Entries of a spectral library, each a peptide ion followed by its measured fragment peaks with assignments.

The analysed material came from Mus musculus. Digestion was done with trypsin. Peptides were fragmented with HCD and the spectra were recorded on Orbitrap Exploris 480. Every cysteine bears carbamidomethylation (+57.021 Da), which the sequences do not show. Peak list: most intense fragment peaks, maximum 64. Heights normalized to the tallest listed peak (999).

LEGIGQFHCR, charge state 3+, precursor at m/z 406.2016
120.081 107 F immonium
127.087 41
129.102 29
136.076 68
143.118 655
145.097 73
147.113 45
169.061 35
171.113 280
173.092 50
173.128 458
175.119 244 y1
186.088 52
187.072 38
197.129 34
199.180 70
201.125 80
215.139 452 a2
243.134 267 b2
244.166 139
254.150 48
277.177 31
300.157 35 b3
303.144 31
335.149 112 y2
345.226 31
365.162 34
366.546 52
385.219 37
386.242 43
394.169 55 y6-NH3++
402.683 265 y6++
424.229 31
436.759 140
457.278 75
459.227 63 y7++
470.217 45 internal GQFH
472.207 136 y3
472.280 178
482.285 48
487.735 193 y8++
492.256 35
500.789 65
522.700 31
522.801 999
527.794 104
543.251 97 y9-H2O++
549.316 272
552.255 75 y9++
553.347 185
558.319 852
563.302 31
570.362 286
585.342 100
609.284 80
610.289 293
619.276 234 y4
692.417 44
698.428 45
699.401 152
747.337 67 y5
787.330 56 y6-NH3
804.357 425 y6
855.490 57
Certainty: near certain